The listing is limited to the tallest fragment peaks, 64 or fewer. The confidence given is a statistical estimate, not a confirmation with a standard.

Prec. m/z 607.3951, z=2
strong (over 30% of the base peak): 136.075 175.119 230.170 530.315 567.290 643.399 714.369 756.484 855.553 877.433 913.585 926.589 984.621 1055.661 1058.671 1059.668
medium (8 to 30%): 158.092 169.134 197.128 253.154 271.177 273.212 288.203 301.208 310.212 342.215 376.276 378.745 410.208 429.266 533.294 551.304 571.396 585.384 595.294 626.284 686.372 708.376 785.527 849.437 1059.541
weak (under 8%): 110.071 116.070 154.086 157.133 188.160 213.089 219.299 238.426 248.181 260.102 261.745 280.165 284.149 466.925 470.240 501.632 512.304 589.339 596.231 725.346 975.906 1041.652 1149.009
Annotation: {"175.12": "y1 +R", "288.20": "y2 +I", "571.40": "y5 +LVA", "785.53": "y7 +TL", "913.59": "y8 +Q", "301.21": "b1 +[TMT6plex]-A", "429.27": "b2 +Q", "530.32": "b3 +T", "643.40": "b4 +L", "756.48": "b5 +L", "855.55": "b6 +V", "926.59": "b7 +A", "158.09": "y1-NH3", "271.18": "y2-NH3", "342.22": "y3-NH3", "512.30": "b3-H2O", "273.21": "a1", "230.17": "tag ion"}
Best match: [TMT6plex]-AQTLLVAIR - high, 99%
Modifications: a TMT 6/10/11-plex tag on the N-terminus
Elemental formula: C52[13C]4H101N14[15N]O14
Calculated monoisotopic mass: 1212.7757 Da
Precursor error: -0.0 ppm
Backbone bonds with an ion: 8 of 8
Taxon: Canis lupus

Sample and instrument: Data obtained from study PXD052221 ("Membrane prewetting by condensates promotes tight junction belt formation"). The material is from Canis lupus familiaris. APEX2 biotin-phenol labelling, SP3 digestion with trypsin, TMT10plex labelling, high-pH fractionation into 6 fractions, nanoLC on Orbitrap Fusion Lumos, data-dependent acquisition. The sample: strain: MDCK-II. The peptides result from digestion with trypsin. Spectrometer: Orbitrap Fusion Lumos.